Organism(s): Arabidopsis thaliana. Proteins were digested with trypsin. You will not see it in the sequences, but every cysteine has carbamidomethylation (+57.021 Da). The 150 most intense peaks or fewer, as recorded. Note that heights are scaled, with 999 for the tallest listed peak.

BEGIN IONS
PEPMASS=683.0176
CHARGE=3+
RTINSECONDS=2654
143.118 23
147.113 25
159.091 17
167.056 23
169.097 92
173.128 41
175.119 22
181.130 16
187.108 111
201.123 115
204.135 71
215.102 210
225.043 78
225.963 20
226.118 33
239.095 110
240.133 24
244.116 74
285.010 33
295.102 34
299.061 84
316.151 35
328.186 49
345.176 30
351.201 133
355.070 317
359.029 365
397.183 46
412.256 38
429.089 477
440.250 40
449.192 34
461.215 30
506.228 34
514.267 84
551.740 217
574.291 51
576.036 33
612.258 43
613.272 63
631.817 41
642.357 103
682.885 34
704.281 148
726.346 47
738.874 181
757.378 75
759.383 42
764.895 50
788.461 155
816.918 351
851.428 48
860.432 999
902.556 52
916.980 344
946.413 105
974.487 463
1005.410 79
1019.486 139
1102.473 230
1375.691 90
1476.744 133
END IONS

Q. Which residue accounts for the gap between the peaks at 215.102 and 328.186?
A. Delta = 113.084; match: leucine or isoleucine (L/I) (residue mass 113.084).

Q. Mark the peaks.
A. 147.113 is y1, 173.128 is int. IS-CO, 187.108 is a2, 201.123 is int. IS, 204.135 is y2, 215.102 is b2, 316.151 is int. DIS, 328.186 is b3, 345.176 is int. SGVT, 351.201 is y3, 506.228 is int. DKFD, 514.267 is y4, 574.291 is y9²⁺, 631.817 is y10²⁺, 642.357 is y5, 738.874 is y12²⁺, 757.378 is y6, 816.918 is y14²⁺, 851.428 is y15-H2O²⁺, 860.432 is y15²⁺, 916.980 is y16²⁺, 974.487 is y17²⁺, 1019.486 is y8, 1375.691 is y11, 1476.744 is y12

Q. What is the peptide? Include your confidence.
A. VDISGVTLDKFDDKYFGK
Est. probability: 0.99